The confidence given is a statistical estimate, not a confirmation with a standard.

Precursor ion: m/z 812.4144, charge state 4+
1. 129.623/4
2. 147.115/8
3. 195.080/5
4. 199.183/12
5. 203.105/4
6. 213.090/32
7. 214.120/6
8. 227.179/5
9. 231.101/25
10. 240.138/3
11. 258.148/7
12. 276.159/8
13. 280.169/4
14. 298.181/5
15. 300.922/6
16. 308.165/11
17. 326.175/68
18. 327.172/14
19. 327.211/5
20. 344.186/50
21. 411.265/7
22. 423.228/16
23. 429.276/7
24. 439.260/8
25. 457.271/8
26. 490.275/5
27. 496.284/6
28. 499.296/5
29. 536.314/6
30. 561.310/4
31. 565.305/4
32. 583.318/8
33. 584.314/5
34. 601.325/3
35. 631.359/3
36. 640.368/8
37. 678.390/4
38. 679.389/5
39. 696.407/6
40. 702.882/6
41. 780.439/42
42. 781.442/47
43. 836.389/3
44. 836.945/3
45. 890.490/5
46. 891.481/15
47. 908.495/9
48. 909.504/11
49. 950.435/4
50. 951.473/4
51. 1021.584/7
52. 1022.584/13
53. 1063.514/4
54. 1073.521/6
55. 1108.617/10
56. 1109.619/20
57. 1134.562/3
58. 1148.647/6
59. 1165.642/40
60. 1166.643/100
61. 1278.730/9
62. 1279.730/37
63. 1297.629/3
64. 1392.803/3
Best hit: YPIISIEDGLDENDWEGFKHLTEVLGEK (prob. 60%)
Measured neutral mass: 3245.628 Da
Marked peaks:
147.12  y_1
276.16  y_2
679.39  y_12++
836.95  y_14++
951.47  y_16++
1073.52  y_18++
258.15  y_2-H2O
Probably co-isolated: ETIIGSLQPFLFEK (2+, m/z 811.46): b_2 231.10, b_3 344.19, y_3 423.23, b_4 457.27, y_4 536.31, b_6 601.33, y_6 780.44, y_7 908.50, y_8 1021.58, y_9 1108.62, y_10 1165.64, y_11 1278.73

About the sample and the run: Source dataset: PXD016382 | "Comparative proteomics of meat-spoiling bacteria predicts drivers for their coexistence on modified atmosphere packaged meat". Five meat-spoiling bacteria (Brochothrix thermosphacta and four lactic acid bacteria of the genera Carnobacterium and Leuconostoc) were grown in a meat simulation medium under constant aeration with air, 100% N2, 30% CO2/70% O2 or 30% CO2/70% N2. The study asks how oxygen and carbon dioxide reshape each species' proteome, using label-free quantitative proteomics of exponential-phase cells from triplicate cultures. Recorded for this sample: material: bacterial cells; medium: meat simulation medium; time: exponential growth phase. Proteins were proteolysed with trypsin. The instrument was Q Exactive HF-X, and the fragmentation method was HCD.